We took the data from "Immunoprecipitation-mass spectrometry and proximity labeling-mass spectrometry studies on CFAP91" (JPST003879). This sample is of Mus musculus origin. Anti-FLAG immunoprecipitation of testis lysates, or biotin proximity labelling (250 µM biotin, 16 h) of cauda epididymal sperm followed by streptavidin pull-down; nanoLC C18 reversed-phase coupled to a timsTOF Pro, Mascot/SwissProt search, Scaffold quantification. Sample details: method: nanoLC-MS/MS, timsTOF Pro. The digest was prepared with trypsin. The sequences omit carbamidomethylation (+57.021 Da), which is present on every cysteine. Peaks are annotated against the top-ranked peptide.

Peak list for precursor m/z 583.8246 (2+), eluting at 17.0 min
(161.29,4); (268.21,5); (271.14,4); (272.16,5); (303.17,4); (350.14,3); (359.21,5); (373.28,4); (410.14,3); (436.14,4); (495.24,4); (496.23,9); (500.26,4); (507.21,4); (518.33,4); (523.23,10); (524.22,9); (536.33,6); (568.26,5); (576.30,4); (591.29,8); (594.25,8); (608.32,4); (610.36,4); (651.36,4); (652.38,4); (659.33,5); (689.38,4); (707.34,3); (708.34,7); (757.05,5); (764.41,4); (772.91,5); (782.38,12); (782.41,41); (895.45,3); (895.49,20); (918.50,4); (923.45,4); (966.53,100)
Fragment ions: 373.28 [y3 +LIK], 536.33 [y4 +Y], 651.36 [y5 +D], 782.41 [y6 +M], 895.49 [y7 +L], 966.53 [y8 +A], 272.16 [b3 +SLA], 518.33 [y4-H2O], 764.41 [y6-H2O], 410.14 [int MDY]
Rank 1: SLALMDYLIK, probability 99%
Modifications: none
Chemical formula: C54H91N11O15S
Monoisotopic mass: 1165.6417 Da
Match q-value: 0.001
Protein match: ENTH domain containing 1 (Enthd1, E9Q1Z2)
Residues: 74-83
Protein's organism: Mus musculus
Residues whose order the peaks leave open: S1-L2, L8-K10